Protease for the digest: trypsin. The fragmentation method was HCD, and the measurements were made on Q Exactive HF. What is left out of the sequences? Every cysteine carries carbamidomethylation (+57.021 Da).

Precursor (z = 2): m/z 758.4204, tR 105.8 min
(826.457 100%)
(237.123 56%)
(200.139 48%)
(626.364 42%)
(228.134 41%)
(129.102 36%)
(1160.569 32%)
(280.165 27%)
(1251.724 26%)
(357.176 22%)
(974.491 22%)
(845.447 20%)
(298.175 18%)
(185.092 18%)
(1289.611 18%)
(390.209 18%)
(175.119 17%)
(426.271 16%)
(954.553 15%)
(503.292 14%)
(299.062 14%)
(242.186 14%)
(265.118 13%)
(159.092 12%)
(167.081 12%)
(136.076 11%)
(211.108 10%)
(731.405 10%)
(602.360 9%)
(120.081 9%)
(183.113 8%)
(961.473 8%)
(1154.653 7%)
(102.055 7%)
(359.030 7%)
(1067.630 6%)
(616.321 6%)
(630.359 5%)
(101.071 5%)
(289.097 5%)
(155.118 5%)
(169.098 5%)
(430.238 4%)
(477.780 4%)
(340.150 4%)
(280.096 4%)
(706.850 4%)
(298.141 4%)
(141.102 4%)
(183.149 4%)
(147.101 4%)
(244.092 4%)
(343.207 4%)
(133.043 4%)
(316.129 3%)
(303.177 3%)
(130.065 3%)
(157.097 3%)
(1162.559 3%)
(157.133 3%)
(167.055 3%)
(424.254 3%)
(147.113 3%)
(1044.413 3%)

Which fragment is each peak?
136.08 imm Y
159.09 imm W
175.12 y1
237.12 a2
265.12 b2
280.17 internal PSL-H2O
298.18 internal PSL
426.27 internal PSLK
477.78 y8²⁺
616.32 y5
626.36 y11²⁺
826.46 y7
954.55 y8
1067.63 y9
1251.72 y11

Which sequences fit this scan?
TYPSLKPLGPWTR
Match confidence: 99%
Likely co-fragmented peptide: NLEWENEVLSQR, charge 2, m/z 758.87; its peaks: b2 228.13, y2 303.18, b3 357.18, y3 390.21, y4 503.29, y5 602.36, y6 731.41, y7 845.45, y8 974.49, y9 1160.57, y10 1289.61